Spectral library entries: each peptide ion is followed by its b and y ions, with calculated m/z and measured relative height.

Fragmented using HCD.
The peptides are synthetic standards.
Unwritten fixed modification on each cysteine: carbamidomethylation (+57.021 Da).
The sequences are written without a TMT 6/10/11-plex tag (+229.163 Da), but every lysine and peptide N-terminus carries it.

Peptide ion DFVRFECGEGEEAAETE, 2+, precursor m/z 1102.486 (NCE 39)
<pre>
mz=148.060 int=650 <y(1)>
mz=249.108 int=650 <y(2)>
mz=345.197 int=1000 <b(1)>
mz=492.266 int=540 <b(2)>
mz=591.334 int=430 <b(3)>
mz=620.803 int=80 <b(8)²⁺>
mz=685.324 int=360 <b(9)²⁺>
mz=713.835 int=280 <b(10)²⁺>
mz=747.435 int=140 <b(4)>
mz=778.356 int=910 <b(11)²⁺>
mz=842.877 int=910 <b(12)²⁺>
mz=878.396 int=280 <b(13)²⁺>
mz=913.914 int=80 <b(14)²⁺>
mz=1023.546 int=130 <b(6)>
mz=1369.641 int=80 <b(9)>
mz=1426.662 int=50 <b(10)>
</pre>

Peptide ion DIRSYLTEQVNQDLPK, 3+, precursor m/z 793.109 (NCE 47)
<pre>
mz=237.168 int=40 <y(2)²⁺>
mz=307.695 int=90 <b(3)²⁺>
mz=345.197 int=380 <b(1)>
mz=351.211 int=60 <b(4)²⁺>
mz=376.276 int=560 <y(1)>
mz=432.742 int=80 <b(5)²⁺>
mz=458.281 int=100 <b(2)>
mz=473.328 int=1000 <y(2)>
mz=489.285 int=50 <b(6)²⁺>
mz=539.808 int=70 <b(7)²⁺>
mz=586.413 int=130 <y(3)>
mz=604.330 int=190 <b(8)²⁺>
mz=614.382 int=30 <b(3)>
mz=668.359 int=100 <b(9)²⁺>
mz=701.440 int=40 <y(4)>
mz=774.915 int=20 <b(11)²⁺>
mz=864.478 int=40 <b(5)>
mz=943.541 int=10 <y(6)>
mz=960.523 int=60 <y(14)²⁺>
mz=977.562 int=20 <b(6)>
mz=1078.609 int=10 <b(7)>
mz=1207.652 int=30 <b(8)>
</pre>

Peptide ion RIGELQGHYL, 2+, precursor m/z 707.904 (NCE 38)
<pre>
mz=132.102 int=20 <y(1)>
mz=295.165 int=100 <y(2)>
mz=386.271 int=110 <b(1)>
mz=399.755 int=20 <b(5)²⁺>
mz=432.224 int=120 <y(3)>
mz=463.785 int=200 <b(6)²⁺>
mz=489.246 int=60 <y(4)>
mz=492.295 int=490 <b(7)²⁺>
mz=560.825 int=1000 <b(8)²⁺>
mz=642.357 int=180 <b(9)²⁺>
mz=685.419 int=210 <b(4)>
mz=798.503 int=100 <b(5)>
mz=926.562 int=200 <b(6)>
mz=983.584 int=630 <b(7)>
mz=1120.642 int=110 <b(8)>
</pre>

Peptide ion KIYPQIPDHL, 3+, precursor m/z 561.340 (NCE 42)
<pre>
mz=132.102 int=10 <y(1)>
mz=269.161 int=240 <y(2)>
mz=294.218 int=130 <b(1)²⁺>
mz=350.760 int=220 <b(2)²⁺>
mz=384.188 int=40 <y(3)>
mz=432.291 int=660 <b(3)²⁺>
mz=480.818 int=90 <b(4)²⁺>
mz=481.241 int=100 <y(4)>
mz=544.847 int=1000 <b(5)²⁺>
mz=594.325 int=10 <y(5)>
mz=601.389 int=130 <b(6)²⁺>
mz=700.512 int=60 <b(2)>
mz=707.429 int=80 <b(8)²⁺>
mz=863.576 int=80 <b(3)>
mz=1088.687 int=50 <b(5)>
</pre>